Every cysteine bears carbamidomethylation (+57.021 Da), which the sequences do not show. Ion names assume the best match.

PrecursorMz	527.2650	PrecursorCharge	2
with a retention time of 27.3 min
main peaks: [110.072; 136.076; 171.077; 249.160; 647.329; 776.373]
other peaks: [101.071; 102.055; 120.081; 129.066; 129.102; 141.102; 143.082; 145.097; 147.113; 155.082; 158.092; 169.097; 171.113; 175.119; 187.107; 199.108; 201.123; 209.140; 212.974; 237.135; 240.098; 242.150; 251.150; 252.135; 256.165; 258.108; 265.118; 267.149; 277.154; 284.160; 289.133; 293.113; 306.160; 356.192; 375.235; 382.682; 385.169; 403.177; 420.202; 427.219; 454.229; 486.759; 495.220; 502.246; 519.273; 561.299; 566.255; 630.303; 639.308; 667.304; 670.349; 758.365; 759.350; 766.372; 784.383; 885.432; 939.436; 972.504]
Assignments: 356.192 (y3 +HVT), 784.383 (y7), 885.432 (y8 +T), 169.097 (b2 +AP), 102.055 (y1-H2O), 201.123 (y2-H2O), 766.372 (y7-H2O), 252.135 (b3-H2O), 141.102 (a2), 242.150 (a3), 110.072 (imm. H)
Peptide call: APTADEIHVT [55%]; else anything else [45%]
Observed mass: 1052.515 Da

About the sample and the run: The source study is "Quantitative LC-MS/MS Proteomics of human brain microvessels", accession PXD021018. The sample was prepared from Homo sapiens. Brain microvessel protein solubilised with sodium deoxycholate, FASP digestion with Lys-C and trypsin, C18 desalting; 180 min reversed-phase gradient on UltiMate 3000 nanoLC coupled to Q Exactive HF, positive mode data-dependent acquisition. Experimental condition: material: brain microvessels; extract: tryptic peptides (FASP). The digest was prepared with trypsin. Precursors were fragmented using HCD; instrument: Q Exactive HF.